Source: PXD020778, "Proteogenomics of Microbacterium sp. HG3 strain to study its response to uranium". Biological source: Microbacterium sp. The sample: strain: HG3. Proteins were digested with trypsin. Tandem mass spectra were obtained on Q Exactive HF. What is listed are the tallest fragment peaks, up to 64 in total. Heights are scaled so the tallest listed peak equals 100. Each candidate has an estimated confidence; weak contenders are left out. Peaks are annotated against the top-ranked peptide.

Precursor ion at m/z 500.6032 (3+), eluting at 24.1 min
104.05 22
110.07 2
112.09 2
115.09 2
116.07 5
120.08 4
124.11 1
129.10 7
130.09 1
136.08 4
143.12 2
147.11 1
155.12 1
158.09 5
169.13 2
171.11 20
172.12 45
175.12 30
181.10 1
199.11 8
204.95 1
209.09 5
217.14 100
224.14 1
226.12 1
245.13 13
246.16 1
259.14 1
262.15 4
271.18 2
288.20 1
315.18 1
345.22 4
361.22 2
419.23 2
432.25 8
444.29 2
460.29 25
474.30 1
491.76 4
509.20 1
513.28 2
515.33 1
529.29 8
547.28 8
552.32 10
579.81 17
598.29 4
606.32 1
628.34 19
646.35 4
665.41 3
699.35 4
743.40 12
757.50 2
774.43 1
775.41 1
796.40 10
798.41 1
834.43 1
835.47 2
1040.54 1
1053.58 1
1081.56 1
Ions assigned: Imm-M = 104.05, Imm-R-17 = 112.09, y1-17 = 158.09, internal PT-28 = 171.11, y1 = 175.12, internal PT-18 = 181.10, internal PT = 199.11, a2 = 217.14, b2 = 245.13, y2-17 = 271.18, y2 = 288.20, internal GTR = 315.18, y12^3 = 419.23, y4 = 460.29, internal PTGTR = 513.28, y10^2 = 529.29, y11^2 = 579.81, b12-17^2 = 598.29, y12^2 = 628.34, y6 = 646.35, y7 = 743.40, y10-17 = 1040.54
Best match: MLPTGTRPADATLR (very strong)
Modified residues: none; Molecular formula: C63H110N20O20S; Order not fixed by the main ion series: M1-L2, G5-R7, A9-D10, A11-T12